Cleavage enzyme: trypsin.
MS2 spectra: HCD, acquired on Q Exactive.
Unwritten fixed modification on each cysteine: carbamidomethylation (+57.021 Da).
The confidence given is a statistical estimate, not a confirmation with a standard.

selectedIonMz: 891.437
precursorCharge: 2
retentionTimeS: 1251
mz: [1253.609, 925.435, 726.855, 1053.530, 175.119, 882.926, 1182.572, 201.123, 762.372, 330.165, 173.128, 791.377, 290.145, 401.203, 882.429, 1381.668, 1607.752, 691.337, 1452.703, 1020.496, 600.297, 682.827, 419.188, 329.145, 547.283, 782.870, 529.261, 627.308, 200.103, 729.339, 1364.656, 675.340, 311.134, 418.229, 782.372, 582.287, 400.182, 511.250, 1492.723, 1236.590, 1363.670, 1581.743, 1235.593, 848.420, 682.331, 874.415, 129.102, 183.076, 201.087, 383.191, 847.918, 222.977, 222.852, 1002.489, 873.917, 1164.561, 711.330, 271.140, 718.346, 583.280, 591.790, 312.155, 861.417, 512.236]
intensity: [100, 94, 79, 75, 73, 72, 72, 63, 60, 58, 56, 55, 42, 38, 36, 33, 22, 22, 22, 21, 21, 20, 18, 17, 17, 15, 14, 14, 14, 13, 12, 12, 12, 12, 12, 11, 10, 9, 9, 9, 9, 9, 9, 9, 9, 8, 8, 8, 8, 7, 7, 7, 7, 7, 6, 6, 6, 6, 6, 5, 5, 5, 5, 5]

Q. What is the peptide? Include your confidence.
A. SLEAQAEKYSQKEDR
P(correct): 99%
Other candidates: nothing close

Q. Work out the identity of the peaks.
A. 173.128 (a_2), 175.119 (y_1), 183.076 (EA-H2O internal), 200.103 (AQ internal), 201.087 (EA internal), 201.123 (b_2), 271.140 (AQA internal), 290.145 (y_2), 311.134 (EAQ-H2O internal), 312.155 (b_3-H2O), 329.145 (EAQ internal), 330.165 (b_3), 383.191 (b_4-H2O), 400.182 (EAQA internal), 401.203 (b_4), 419.188 (y_3), 511.250 (b_5-H2O), 512.236 (b_5-NH3), 529.261 (b_5), 547.283 (y_4), 582.287 (b_6-H2O), 591.790 (y_9²⁺), 600.297 (b_6), 627.308 (y_10²⁺), 675.340 (y_5), 682.331 (y_11-H2O²⁺), 682.827 (y_11-NH3²⁺), 691.337 (y_11²⁺), 711.330 (b_7-H2O), 718.346 (y_12-NH3²⁺), 726.855 (y_12²⁺), 729.339 (b_7), 762.372 (y_6), 782.372 (y_13-H2O²⁺), 782.870 (y_13-NH3²⁺), 791.377 (y_13²⁺), 847.918 (y_14²⁺), 848.420 (y_14²⁺ M+1), 882.429 (precursor-H2O²⁺), 882.926 (precursor-NH3²⁺), 925.435 (y_7), 1002.489 (b_9-H2O), 1020.496 (b_9), 1053.530 (y_8), 1164.561 (y_9-H2O), 1182.572 (y_9), 1235.593 (b_11), 1236.590 (y_10-NH3), 1253.609 (y_10), 1363.670 (b_12), 1381.668 (y_11), 1452.703 (y_12), 1492.723 (b_13), 1581.743 (y_13), 1607.752 (b_14)

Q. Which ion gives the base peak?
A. What appears at m/z 1253.609 is y_10, namely the last 10 residues (AEKYSQKEDR), charge 1+.